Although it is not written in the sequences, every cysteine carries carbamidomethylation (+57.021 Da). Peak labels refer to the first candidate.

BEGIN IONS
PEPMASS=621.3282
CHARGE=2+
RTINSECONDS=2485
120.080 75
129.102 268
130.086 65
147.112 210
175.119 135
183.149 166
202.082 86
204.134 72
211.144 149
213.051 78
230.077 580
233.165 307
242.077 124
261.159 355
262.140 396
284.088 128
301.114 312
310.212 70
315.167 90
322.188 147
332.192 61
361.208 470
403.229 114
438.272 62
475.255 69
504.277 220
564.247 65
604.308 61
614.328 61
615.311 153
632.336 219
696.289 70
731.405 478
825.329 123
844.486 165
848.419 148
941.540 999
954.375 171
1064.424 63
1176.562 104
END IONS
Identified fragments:
  147.112 y1
  204.134 y2
  332.192 y3
  403.229 y4
  504.277 y5
  632.336 y6
  731.405 y7
  844.486 y8
  941.540 y9
  230.077 b2
  301.114 b3
  129.102 y1-H2O
  130.086 y1-NH3
  315.167 y3-NH3
  614.328 y6-H2O
  615.311 y6-NH3
  213.051 b2-NH3
  284.088 b3-NH3
  202.082 a2
  183.149 internal PI-CO
  211.144 internal PI
  310.212 internal PIV
  438.272 internal PIVQ
Best match: NDAPIVQTAQGK 0.99
Chemical formula: C52H88N16O19
Calculated mass: 1240.6412 Da
Precursor mass error: +0.5 ppm
Matched intensity: 63%
Bonds covered: 10 of 11
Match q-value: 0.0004
Peptide ends: one end was not made by the enzyme
Order taken from the database: N1-D2

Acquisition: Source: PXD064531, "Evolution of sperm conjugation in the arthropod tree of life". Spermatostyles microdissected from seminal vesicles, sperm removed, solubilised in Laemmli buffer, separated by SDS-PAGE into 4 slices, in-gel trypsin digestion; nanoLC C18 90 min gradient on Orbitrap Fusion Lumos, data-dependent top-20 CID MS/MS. Recorded for this sample: organism: Cuerna striata; material: spermatostyles (pooled from several males); extract: SDS-PAGE gel slice, in-gel tryptic digest; fraction: gel slice 3. Digestion was done with trypsin. Instrument for these spectra: Orbitrap Fusion Lumos.